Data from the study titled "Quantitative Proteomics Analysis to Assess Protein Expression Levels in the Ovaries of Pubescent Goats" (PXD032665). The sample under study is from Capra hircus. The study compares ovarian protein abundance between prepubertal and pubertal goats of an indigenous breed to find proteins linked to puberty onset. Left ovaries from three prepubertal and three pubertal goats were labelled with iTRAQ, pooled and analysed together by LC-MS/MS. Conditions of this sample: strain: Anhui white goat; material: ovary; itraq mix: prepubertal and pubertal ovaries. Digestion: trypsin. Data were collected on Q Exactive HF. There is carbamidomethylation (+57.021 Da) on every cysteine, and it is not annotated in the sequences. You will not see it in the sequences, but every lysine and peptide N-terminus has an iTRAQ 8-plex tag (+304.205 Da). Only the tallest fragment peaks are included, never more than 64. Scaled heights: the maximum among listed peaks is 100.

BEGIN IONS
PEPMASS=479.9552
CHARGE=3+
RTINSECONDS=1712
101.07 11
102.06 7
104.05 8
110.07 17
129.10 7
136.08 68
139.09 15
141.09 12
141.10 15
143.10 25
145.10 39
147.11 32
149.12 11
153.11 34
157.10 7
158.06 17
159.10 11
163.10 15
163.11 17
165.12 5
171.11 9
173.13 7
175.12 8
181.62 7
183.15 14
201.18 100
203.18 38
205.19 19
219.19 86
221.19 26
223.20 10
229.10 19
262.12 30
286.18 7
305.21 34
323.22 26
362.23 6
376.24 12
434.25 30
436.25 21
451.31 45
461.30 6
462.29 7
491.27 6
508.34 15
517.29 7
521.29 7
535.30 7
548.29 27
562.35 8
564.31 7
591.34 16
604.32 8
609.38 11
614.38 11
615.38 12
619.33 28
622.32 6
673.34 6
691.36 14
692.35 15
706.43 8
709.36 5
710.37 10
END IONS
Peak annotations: immonium E (102.06); whole tag (305.21); y1+ (451.31); b2+ (491.27); y2+ (508.34); b3+ (548.29); a4+ (591.34); y3+ (609.38); b4+ (619.33); y4+ (706.43)
Matches:
1) GEGALPTGK (90%)
Theoretical neutral mass: 1436.8449 Da
Explained intensity: 17%
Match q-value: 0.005
Species: Capra hircus
Stretches of unproven order: G1-E2